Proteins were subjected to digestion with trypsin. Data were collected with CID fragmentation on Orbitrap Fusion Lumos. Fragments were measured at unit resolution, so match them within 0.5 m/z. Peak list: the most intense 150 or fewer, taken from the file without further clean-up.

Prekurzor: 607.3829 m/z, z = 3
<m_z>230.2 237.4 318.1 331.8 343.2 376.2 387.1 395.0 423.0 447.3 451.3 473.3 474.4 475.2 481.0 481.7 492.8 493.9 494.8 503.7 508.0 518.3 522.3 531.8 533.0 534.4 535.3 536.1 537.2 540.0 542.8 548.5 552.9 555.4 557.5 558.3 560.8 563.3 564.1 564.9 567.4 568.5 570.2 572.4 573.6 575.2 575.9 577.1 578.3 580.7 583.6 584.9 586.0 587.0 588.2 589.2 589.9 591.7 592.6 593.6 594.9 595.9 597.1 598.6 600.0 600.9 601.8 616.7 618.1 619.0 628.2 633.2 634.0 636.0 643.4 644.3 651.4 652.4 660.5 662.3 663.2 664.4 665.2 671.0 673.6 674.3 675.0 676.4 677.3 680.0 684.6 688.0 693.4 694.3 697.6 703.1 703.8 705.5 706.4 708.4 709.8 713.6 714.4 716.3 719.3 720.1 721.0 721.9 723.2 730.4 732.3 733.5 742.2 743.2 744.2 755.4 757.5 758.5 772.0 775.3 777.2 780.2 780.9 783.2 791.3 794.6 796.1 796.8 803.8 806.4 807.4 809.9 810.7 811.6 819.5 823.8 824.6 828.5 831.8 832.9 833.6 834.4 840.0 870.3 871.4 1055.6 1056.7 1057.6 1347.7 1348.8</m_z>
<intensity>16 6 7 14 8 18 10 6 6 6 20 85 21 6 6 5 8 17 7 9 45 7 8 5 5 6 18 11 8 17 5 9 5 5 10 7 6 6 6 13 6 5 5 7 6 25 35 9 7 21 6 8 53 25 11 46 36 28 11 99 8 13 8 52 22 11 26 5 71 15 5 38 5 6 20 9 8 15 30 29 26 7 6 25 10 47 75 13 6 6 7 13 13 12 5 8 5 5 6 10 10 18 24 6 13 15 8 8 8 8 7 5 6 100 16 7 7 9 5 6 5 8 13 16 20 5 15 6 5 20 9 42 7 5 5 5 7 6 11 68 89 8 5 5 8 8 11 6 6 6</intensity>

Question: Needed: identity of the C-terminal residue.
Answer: Lysine, i.e. K.

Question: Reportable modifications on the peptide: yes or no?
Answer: Yes, namely a TMT 6/10/11-plex tag on the N-terminus, a TMT 6/10/11-plex tag on K2 and a TMT 6/10/11-plex tag on K10.

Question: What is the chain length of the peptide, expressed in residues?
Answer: A total of 10 residues.

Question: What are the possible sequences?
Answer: {"[+229.1629]-WK[+229.1629]AGLYGLPK[+229.1629]": 0.99}

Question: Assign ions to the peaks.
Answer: 376.2 -> y1, 473.3 -> y2, 474.4 -> y2 13C, 508.0 -> b5++, 589.2 -> b6++, 601.8 -> parent-H2O+++, 618.1 -> b7++, 643.4 -> y4, 644.3 -> y4 13C, 674.3 -> b8++, 703.1 -> y9++, 806.4 -> y5, 807.4 -> y5 13C, 1347.7 -> b8, 1348.8 -> b8 13C

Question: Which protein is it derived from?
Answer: Fatty acid synthase (Fasn, P12785), residues 40 to 49.

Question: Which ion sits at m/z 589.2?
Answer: The peak at m/z 589.2 belongs to b6++, i.e. the first 6 residues (WKAGLY), charge 2+.

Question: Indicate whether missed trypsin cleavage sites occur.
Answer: 1 missed: after K2.

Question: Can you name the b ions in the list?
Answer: b5, b6, b7 and b8.